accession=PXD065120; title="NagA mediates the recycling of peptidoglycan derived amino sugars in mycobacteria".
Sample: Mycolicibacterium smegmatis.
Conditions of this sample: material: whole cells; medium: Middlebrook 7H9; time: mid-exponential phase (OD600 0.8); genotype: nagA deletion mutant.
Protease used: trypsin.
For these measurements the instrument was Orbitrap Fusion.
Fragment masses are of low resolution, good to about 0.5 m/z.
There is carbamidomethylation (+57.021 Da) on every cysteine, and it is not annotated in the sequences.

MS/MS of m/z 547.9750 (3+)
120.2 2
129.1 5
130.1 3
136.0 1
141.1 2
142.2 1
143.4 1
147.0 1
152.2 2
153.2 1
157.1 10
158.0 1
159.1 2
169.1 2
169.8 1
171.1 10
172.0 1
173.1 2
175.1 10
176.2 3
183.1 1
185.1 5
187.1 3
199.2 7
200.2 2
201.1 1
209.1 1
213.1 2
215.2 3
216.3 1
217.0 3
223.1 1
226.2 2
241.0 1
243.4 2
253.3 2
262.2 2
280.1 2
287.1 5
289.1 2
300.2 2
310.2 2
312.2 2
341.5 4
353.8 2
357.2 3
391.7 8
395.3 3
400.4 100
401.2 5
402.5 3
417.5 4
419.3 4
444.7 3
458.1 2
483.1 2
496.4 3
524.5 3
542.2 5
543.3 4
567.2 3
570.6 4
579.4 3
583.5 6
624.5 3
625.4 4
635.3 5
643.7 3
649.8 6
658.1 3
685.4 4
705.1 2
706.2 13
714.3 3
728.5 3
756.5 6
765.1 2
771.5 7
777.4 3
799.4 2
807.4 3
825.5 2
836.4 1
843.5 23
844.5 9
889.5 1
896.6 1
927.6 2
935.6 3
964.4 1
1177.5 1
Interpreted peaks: 157.1 [y1-H2O], 175.1 [y1], 215.2 [b2], 400.4 [y6++], 417.5 [y3], 658.1 [y10++], 685.4 [y5-NH3], 706.2 [y11-NH3++], 728.5 [b6], 765.1 [y12++], 799.4 [y6], 843.5 [b7], 844.5 [b7 M+1]
Best match: LTLMLRDPERLER
ID confidence: 99%
Mods: none | Calculated monoisotopic mass: 1640.9032 Da | Precursor error: -0.0 ppm | Share of listed intensity explained: 46% | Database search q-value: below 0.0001 | Source protein: glycogen phosphorylase (MSMEG_4915, A0R1Y2) | Neutral mass: 1640.903 Da